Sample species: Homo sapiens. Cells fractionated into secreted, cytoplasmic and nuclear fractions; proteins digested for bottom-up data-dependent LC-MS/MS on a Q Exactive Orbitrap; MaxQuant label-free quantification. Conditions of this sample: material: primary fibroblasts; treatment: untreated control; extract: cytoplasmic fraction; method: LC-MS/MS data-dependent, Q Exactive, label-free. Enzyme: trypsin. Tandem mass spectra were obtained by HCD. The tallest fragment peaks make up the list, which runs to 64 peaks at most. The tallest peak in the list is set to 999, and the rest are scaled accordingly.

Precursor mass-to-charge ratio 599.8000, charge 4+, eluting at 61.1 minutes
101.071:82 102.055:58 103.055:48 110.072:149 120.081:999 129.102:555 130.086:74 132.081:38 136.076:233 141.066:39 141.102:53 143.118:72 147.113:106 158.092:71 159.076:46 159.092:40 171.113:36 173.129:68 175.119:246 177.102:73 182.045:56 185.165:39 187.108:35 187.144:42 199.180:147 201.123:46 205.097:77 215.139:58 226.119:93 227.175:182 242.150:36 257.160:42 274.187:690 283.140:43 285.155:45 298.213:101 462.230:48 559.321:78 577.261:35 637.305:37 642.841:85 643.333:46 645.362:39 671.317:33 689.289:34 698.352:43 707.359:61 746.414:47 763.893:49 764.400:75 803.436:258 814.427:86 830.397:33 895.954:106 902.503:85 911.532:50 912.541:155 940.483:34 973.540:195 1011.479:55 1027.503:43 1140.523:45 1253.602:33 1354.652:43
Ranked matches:
1. FGTGN(+0.98)KYTLETRPNQEGIDVR 95%
Mods: deamidation on N5
Elemental formula: C103H162N30O36
Calculated monoisotopic mass: 2395.1768 Da
From protein: Insulin-degrading enzyme (IDE, P14735)
Position in protein: 218-238
Measured neutral mass: 2395.171 Da
Assigned peaks:
* 120.08 = Imm-F
* 274.19 = y2
* 175.12 = y1
* 136.08 = Imm-Y
* 895.95 = y15(2+)
* 814.43 = y14(2+)
* 642.84 = y11(2+)
* 101.07 = Imm-Q
* 559.32 = y5
* 205.10 = b2
* 764.40 = y13(2+) 13C
* 177.10 = a2
* 143.12 = internal-GI-28
* 158.09 = y1-17
* 707.36 = y12(2+)
* 215.14 = internal-TL
* 102.06 = Imm-E
* 763.89 = y13(2+)
* 159.08 = internal-GT
* 1027.50 = y9
* 698.35 = y12-18(2+)
* 257.16 = y2-17
* 187.14 = internal-TL-28
* 141.07 = internal-GT-18
* 171.11 = internal-GI